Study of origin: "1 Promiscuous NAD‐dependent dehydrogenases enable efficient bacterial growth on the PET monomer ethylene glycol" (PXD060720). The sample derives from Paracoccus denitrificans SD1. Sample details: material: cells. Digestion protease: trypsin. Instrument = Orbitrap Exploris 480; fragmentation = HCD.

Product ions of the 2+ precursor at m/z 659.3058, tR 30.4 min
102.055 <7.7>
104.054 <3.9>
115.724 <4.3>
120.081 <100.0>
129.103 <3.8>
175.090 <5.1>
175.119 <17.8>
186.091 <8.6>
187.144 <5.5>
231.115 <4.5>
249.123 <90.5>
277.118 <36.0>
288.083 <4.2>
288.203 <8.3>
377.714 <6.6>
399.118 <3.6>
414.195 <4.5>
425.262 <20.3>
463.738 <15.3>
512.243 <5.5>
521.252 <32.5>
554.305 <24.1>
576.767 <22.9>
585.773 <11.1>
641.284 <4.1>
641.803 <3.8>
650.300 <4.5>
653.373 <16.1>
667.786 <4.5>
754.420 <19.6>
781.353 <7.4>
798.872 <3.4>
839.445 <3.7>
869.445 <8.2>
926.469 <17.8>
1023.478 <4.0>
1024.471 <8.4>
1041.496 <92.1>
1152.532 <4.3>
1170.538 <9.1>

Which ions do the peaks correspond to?
* 175.119 = y1
* 288.203 = y2
* 425.262 = y3
* 554.305 = y4
* 653.373 = y5
* 754.420 = y6
* 377.714 = y6++
* 869.445 = y7
* 926.469 = y8
* 463.738 = y8++
* 1041.496 = y9
* 521.252 = y9++
* 1170.538 = y10
* 585.773 = y10++
* 277.118 = b2
* 1023.478 = y9-H2O
* 1024.471 = y9-NH3
* 512.243 = y9-H2O++
* 1152.532 = y10-H2O
* 576.767 = y10-H2O++
* 249.123 = a2
* 650.300 = p-H2O++
* 288.083 = int N[Deamidated]GD
* 102.055 = imm E
* 120.081 = imm F

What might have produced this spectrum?
FEN[Deamidated]GDTVEHLR
Estimated confidence: secure, 99%